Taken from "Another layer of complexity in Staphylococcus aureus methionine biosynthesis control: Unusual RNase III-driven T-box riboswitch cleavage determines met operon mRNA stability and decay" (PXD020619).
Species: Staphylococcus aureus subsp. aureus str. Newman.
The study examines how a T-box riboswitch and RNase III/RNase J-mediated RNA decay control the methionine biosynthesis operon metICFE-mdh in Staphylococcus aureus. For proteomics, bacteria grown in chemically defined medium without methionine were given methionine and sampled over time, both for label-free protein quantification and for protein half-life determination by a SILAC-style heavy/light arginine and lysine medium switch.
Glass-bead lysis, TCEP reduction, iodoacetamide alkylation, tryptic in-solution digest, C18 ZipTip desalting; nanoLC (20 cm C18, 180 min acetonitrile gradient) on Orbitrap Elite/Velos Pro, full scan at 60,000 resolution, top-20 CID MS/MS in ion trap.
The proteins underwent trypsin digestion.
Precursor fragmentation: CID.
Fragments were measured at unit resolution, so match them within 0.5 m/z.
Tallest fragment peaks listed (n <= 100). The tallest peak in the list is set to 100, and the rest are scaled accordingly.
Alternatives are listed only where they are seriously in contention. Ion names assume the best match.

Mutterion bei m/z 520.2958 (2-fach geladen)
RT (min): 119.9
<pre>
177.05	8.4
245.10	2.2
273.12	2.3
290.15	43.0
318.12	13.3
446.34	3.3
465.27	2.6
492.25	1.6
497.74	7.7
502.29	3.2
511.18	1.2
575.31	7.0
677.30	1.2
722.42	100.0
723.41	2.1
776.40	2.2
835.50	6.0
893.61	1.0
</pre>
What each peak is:
mz,ion
446.34,y(4)
575.31,y(5) +E
722.42,y(6) +F
835.50,y(7) +L
318.12,b(2) +[Carbamidomethyl]-FL
465.27,b(3) +F
893.61,b(7)
677.30,b(5)-H2O
776.40,b(6)-H2O
177.05,a(1)
290.15,a(2)
723.41,y(6) 13C
Candidate: [Carbamidomethyl]-FLFETVVK
Estimated probability: 0.85
Runners-up: other (prob. 0.15)
Modifications: carbamidomethylation on the N-terminus | Formula: C51H78N10O13 | Cleavages seen: 5 of 7 | Species: Staphylococcus aureus | Neutral mass: 1038.577 Da | Order taken from the database: T5-V7